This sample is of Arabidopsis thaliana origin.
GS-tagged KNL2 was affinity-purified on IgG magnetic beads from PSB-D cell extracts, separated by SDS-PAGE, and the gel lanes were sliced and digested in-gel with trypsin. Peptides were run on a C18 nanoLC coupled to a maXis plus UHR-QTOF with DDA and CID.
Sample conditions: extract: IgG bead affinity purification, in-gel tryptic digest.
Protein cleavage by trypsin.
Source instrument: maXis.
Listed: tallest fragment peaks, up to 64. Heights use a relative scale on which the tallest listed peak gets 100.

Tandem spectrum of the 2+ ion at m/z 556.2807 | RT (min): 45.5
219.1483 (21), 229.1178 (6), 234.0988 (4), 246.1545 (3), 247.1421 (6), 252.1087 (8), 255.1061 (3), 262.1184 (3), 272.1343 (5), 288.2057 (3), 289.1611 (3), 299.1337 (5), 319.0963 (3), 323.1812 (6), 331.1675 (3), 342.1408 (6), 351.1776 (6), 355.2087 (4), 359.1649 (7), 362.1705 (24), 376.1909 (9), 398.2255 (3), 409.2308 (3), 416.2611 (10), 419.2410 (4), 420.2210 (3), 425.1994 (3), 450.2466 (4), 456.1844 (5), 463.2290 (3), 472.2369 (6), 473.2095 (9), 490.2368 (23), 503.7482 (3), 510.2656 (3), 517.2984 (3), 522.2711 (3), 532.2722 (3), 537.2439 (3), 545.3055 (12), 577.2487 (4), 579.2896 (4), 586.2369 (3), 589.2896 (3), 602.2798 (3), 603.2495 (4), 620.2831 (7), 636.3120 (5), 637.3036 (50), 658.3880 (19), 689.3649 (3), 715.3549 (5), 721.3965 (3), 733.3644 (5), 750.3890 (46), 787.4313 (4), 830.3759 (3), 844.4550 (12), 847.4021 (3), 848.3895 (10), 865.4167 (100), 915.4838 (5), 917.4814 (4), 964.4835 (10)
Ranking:
#1 FVDLFNSNR (near certain)
Molecular formula: C50H74N14O15
Theoretical neutral mass: 1110.5458 Da
Explained intensity: 62%
Cleavages seen: 7 of 8
Measured neutral mass: 1110.547 Da
Order not shown by the fragments: N8-R9
Peak assignments:
865.4167,y7
637.3036,y5
750.3890,y6
362.1705,b3
490.2368,y4
219.1483,a2
964.4835,y8
848.3895,y7-NH3
376.1909,y3
473.2095,y4-NH3
620.2831,y5-NH3
359.1649,y3-NH3
229.1178,int DL
247.1421,b2
733.3644,y6-NH3
272.1343,y2-NH3
847.4021,y7-H2O
289.1611,y2
262.1184,int FN